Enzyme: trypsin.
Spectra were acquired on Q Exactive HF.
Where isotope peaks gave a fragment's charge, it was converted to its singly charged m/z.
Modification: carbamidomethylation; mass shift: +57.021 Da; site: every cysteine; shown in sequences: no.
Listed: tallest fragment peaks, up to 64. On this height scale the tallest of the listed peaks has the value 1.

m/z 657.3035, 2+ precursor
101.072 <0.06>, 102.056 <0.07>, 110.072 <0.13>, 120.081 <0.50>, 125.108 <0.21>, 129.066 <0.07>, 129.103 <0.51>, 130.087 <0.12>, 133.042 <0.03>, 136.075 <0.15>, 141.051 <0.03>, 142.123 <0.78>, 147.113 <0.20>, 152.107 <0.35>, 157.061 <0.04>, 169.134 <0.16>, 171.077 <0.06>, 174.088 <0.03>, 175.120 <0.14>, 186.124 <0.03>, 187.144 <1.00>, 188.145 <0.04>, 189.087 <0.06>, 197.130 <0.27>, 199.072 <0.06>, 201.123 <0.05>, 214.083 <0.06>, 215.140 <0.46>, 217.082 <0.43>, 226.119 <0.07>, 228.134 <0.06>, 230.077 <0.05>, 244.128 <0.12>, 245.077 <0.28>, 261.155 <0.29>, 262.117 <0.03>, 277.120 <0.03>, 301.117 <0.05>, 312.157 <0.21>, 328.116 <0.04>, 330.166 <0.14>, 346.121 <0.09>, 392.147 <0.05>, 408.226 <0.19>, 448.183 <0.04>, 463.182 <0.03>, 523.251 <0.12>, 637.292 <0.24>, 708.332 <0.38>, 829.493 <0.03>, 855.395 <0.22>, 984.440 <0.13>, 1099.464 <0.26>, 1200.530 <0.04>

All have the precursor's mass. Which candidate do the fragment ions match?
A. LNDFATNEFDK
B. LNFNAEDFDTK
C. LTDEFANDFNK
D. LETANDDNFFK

LTDEFANDFNK, listed as C. How many b and y ions does each candidate match? 3 for A, 3 for B, 12 for C and 2 for D.

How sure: 99%
Peak annotations: {"a2": 187.144, "y1-H2O": 129.103, "Imm-F": 120.081, "b2": 215.140, "TD internal": 217.082, "y6": 708.332, "y2": 261.155, "DE internal": 245.077, "b2-H2O": 197.130, "y9": 1099.464, "y5": 637.292, "y7": 855.395, "b3-H2O": 312.157, "y1": 147.113, "y3": 408.226, "b3": 330.166, "y8": 984.440, "y4": 523.251, "y1-NH3": 130.087, "y2-NH3": 244.128, "Imm-E": 102.056, "TD-CO internal": 189.087, "TD-H2O internal": 199.072, "AND internal": 301.117, "DEF internal": 392.147, "ND internal": 230.077, "FAND internal": 448.183, "y10": 1200.530, "a2 isotope": 188.145, "EF internal": 277.120, "FN internal": 262.117, "DEFA internal": 463.182}